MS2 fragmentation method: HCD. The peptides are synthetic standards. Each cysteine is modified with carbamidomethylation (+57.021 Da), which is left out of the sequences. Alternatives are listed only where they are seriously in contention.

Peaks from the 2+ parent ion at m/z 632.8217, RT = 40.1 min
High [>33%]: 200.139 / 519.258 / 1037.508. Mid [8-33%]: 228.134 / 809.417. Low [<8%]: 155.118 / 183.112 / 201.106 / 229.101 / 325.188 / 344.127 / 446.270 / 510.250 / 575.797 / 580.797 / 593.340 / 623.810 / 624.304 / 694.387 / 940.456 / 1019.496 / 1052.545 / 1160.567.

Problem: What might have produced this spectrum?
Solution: NLPMDTFTVAR [very strong, 99%]

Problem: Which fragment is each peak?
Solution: y4 = 446.270 | y5 = 593.340 | y6 = 694.387 | y7 = 809.417 | y8 = 940.456 | y9 = 1037.508 | y9 2+ = 519.258 | y10 2+ = 575.797 | b2 = 228.134 | b3 = 325.188 | b9 = 1019.496 | y9-H2O 2+ = 510.250 | a2 = 200.139 | parent-H2O 2+ = 623.810 | parent-NH3 2+ = 624.304 | internal-PM-CO = 201.106 | internal-PM = 229.101 | internal-PMD = 344.127

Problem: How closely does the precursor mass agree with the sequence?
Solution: The expected m/z is 632.8214, making the error +0.5 ppm.

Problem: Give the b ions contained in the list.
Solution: b2, b3 and b9.